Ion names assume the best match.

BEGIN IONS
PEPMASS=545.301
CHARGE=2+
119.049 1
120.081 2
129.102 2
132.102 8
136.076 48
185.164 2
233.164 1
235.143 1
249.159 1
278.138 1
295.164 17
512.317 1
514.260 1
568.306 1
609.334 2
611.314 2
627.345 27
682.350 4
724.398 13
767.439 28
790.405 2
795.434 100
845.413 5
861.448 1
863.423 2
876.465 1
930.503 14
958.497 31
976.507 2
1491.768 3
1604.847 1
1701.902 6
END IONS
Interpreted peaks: 132.102 y1; 136.076 imm. Y; 295.164 y2; 512.317 b4; 514.260 int(LRED); 609.334 b5-H2O; 627.345 b5; 724.398 b6; 767.439 a7; 795.434 b7; 845.413 y7-H2O; 863.423 y7; 930.503 a8; 958.497 b8; 976.507 y8
Match: ILREDPAYL
Chance of being right: 99%
Alternatives: none
Mods: none; Elemental formula: C50H80N12O15; Calculated monoisotopic mass: 1088.5866 Da; Bond coverage: 7 of 8; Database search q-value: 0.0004; Protein match: Pleckstrin (PLEK, P08567); Protein positions: 267-275; Measured neutral mass: 1088.587 Da; Stretches of unproven order: R3-E4

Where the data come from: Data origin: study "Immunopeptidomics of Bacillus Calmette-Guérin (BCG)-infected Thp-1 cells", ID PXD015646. Experimental condition: organism: Homo sapiens infected with Mycobacterium bovis BCG; strain: THP-1; material: macrophage-like cells (PMA-differentiated); treatment: infection with BCG-GFP; extract: HLA class I-bound peptides (W6/32 immunoprecipitation); fraction: pooled odd HPLC fractions. These are peptides measured without any protease digest. The measurements were made on Orbitrap Fusion Lumos.